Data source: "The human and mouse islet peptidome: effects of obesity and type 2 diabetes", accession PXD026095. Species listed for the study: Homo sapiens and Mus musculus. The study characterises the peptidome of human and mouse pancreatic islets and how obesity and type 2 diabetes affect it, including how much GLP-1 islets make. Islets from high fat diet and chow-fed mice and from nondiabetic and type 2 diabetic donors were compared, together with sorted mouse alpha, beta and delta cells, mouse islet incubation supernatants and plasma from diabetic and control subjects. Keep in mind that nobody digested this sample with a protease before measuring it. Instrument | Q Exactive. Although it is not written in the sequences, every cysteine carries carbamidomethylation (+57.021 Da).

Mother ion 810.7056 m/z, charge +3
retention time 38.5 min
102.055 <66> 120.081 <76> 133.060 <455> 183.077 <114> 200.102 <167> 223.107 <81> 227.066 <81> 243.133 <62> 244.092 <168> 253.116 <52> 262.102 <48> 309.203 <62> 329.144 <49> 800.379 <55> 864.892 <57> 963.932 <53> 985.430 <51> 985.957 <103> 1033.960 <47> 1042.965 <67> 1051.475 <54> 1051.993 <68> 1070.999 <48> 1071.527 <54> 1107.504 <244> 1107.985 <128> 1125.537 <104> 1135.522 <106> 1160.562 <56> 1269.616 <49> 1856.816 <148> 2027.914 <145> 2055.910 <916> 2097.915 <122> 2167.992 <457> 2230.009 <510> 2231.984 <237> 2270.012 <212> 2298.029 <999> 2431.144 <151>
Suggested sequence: AQEEAEAEERRLQEQEELEN
Reliability: fairly high, 90%
Modifications: none
Precursor error: +0.3 ppm
Explained intensity: 51%
Backbone bonds with an ion: 6 of 19
Precursor neutral mass: 2429.095 Da
Marked peaks: 102.055 immonium E; 133.060 y1; 183.077 b2-NH3; 200.102 b2; 243.133 internal-EL; 244.092 y2-H2O; 262.102 y2; 329.144 b3; 963.932 b16++; 1042.965 y17-NH3++; 1051.475 y17++; 1269.616 y10-H2O; 2027.914 a17; 2055.910 b17; 2298.029 b19